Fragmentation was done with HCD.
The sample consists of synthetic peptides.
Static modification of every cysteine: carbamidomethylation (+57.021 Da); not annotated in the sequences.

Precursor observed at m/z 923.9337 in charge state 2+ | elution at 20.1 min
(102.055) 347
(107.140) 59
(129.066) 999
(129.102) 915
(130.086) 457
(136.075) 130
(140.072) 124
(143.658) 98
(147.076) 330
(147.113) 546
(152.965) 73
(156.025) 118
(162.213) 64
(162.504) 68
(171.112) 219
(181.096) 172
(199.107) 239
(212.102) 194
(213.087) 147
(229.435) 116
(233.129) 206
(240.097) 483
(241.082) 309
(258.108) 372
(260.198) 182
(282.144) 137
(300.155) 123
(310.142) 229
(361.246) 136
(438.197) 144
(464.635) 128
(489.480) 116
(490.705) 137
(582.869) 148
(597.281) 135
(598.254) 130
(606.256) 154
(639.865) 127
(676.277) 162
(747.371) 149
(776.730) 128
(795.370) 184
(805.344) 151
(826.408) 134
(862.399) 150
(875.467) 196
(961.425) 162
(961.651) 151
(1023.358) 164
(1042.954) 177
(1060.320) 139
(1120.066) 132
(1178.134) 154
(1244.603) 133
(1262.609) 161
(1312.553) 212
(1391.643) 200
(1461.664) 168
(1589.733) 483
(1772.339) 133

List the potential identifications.
#1 EQPTEEEERCPTTLK	0.90

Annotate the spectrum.
a1: 102.055
y1-H2O: 129.102
y1-NH3: 130.086
y1: 147.113
b2-H2O: 240.097
b2-NH3: 241.082
b2: 258.108
y2: 260.198
int(PTT-H2O): 282.144
int(PTT): 300.155
y3: 361.246
b4-H2O: 438.197
y13++: 795.370
y7: 875.467
y10-H2O: 1244.603
y10: 1262.609
y11: 1391.643
y13: 1589.733

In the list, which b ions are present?
b2.

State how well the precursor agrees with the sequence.
Referenced to the computed m/z of 923.9280, the error is +6.2 ppm.

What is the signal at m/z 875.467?
The annotation at m/z 875.467 is y7, which stands for the last 7 residues (RCPTTLK), charge 1+.

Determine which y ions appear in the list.
y1, y2, y3, y7, y10, y11 and y13.